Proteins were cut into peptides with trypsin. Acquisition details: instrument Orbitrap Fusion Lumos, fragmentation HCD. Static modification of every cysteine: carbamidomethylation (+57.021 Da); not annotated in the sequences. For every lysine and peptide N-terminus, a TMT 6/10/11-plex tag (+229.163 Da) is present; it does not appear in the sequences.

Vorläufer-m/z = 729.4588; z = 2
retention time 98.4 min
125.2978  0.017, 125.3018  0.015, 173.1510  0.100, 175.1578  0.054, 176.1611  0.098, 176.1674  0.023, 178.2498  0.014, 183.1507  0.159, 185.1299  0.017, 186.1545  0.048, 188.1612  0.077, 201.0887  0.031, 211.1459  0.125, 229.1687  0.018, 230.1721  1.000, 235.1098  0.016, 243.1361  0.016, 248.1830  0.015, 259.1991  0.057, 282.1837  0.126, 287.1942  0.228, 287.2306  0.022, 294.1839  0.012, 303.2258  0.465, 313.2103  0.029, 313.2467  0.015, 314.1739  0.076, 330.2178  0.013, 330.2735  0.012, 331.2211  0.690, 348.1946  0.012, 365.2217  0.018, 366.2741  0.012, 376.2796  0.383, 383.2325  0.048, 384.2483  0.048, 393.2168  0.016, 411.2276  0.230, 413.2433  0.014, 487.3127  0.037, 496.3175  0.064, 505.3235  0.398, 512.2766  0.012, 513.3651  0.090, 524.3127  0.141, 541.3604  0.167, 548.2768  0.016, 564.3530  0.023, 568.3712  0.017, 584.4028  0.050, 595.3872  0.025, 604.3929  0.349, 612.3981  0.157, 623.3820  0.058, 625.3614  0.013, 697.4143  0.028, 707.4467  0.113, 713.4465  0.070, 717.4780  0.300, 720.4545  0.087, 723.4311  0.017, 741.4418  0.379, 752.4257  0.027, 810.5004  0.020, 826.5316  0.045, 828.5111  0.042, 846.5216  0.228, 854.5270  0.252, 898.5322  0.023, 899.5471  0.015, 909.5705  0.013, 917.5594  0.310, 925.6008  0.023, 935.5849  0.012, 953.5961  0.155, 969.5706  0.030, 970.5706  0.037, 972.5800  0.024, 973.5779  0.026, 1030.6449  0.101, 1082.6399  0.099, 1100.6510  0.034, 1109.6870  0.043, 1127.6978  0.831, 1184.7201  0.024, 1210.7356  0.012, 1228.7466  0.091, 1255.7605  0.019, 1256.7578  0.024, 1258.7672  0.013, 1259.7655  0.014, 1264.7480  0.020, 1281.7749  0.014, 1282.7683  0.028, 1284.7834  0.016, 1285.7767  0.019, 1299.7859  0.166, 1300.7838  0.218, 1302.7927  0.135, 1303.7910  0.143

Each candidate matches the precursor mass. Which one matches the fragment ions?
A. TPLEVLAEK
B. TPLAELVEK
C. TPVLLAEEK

TPLAELVEK, listed as B.

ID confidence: confident, 99%
Labelled peaks: y1 376.2796; y2 505.3235; y3 604.3929; y4 717.4780; y5 846.5216; y6 917.5594; y7 1030.6449; y8 1127.6978; y8 2+ 564.3530; b1 331.2211; b3 541.3604; b4 612.3981; b5 741.4418; b6 854.5270; b7 953.5961; b8 1082.6399; y2-H2O 487.3127; y5-H2O 828.5111; y6-H2O 899.5471; y8-H2O 1109.6870; b5-H2O 723.4311; b7-H2O 935.5849; a1 303.2258; a3 513.3651; a4 584.4028; a5 713.4465; a6 826.5316; a7 925.6008; prec-H2O 2+ 720.4545; int PL-CO 183.1507; int LA 185.1299; int AE 201.0887; int PL 211.1459; int EL 243.1361; int PLA 282.1837; int LAE 314.1739; int PLAE 411.2276; int AELV 413.2433; int PLAEL 524.3127; int PLAELV 623.3820; whole tag 230.1721